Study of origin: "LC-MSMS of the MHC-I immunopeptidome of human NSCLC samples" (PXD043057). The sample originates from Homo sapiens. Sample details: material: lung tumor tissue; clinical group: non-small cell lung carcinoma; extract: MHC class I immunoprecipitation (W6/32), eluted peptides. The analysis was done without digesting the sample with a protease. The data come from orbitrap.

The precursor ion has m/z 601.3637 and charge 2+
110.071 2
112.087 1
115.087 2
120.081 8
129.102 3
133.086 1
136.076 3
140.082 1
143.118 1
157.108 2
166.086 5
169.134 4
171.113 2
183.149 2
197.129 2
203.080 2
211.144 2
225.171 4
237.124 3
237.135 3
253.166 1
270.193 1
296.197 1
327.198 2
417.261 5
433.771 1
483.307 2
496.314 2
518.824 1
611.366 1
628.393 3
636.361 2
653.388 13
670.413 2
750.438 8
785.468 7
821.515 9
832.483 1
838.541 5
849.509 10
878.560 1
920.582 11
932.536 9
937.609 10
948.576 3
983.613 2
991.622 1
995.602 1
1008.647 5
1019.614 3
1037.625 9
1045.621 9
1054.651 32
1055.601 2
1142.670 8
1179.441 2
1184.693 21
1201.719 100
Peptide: RLFPRPVVAF
Estimated probability: 0.99
Error: -0.3 ppm
Intensity explained: 54%
Cleavages seen: 7 of 9
Protein match: MAP kinase-activating death domain protein (MADD, Q8WXG6)
Residues: 514-523
Order not fixed by the main ion series: P4-R5, P6-V7
Peak annotations:
immonium R-NH3 112.087
immonium F 120.081
y1 166.086
y2 237.124
b2-NH3 253.166
b2 270.193
internal PVV 296.197
b5-NH3++ 327.198
b3 417.261
b7++ 433.771
b8++ 483.307
b9++ 518.824
b5-NH3 653.388
b5 670.413
b6-NH3 750.438
y7 785.468
b7-NH3 849.509
y8 932.536
b8-NH3 948.576
b9-NH3 1019.614
y9 1045.621
p 1201.719